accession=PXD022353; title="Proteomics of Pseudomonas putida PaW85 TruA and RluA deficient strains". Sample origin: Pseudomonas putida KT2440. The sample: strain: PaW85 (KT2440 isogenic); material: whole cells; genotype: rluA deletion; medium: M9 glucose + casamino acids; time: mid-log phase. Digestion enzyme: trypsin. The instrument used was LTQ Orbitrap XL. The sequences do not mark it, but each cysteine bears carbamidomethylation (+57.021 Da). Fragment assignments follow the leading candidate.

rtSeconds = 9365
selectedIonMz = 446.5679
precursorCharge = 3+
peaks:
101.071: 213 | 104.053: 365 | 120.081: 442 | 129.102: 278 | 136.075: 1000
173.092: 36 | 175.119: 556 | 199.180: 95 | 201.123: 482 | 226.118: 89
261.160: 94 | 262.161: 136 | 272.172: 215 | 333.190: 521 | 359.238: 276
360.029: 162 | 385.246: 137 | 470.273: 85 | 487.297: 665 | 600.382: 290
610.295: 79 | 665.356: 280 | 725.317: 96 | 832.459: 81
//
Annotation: 175.119 = y1+ +R, 359.238 = y3+ +AL, 487.297 = y4+ +Q, 600.382 = y5+ +I, 832.459 = y7+ +TM, 173.092 = b2+ +AT, 470.273 = y4-NH3+, 101.071 = Imm-Q, 104.053 = Imm-M
Sequence: ATTTMTMIQALR [very high, 99%]
PTMs: none
Formula: C55H100N16O18S2
Precursor error: -1.8 ppm
Explained intensity: 38%
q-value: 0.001
Precursor neutral mass: 1336.682 Da
Stretches of unproven order: A1-T2, T3-M5, T6-M7, A10-L11